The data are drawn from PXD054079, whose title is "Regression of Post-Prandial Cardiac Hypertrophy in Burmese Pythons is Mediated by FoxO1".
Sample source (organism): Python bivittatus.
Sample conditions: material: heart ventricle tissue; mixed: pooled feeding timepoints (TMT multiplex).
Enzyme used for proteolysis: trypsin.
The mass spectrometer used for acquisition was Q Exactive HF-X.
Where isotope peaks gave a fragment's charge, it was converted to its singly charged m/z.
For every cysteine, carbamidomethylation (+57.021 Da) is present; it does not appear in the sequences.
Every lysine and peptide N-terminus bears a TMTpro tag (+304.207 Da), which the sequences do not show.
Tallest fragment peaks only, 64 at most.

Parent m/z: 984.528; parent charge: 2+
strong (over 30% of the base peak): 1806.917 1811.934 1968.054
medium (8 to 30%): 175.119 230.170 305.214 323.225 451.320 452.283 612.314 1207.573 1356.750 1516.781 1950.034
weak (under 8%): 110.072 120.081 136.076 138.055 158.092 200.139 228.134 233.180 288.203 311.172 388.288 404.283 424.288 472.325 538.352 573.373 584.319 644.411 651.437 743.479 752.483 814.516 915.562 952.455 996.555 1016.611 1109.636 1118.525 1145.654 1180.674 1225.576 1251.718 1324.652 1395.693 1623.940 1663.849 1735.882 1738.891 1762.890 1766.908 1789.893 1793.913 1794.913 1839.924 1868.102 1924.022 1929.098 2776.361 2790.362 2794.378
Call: FCPNETTAVATALLR - very strong, 99%
Mods: only the fixed ones
Bond coverage: 12 of 14
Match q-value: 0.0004
Observed mass: 1967.041 Da
Order taken from the database: P3-N4, A12-L13
Peak annotations:
- 1968.054: parent
- 1356.750: y(13)
- 452.283: b(1)
- 1516.781: y(14)
- 612.314: b(2)
- 175.119: y(1)
- 305.214: tag ion
- 1207.573: b(8)-H2O
- 424.288: a(1)
- 1016.611: y(10)
- 584.319: a(2)
- 120.081: immonium F
- 1225.576: b(8)
- 915.562: y(9)
- 1324.652: b(9)
- 1145.654: y(11)
- 644.411: y(6)
- 288.203: y(2)
- 1395.693: b(10)
- 814.516: y(8)
- 952.455: b(5)
- 158.092: y(1)-NH3
- 472.325: y(4)
- 573.373: y(5)
- 743.479: y(7)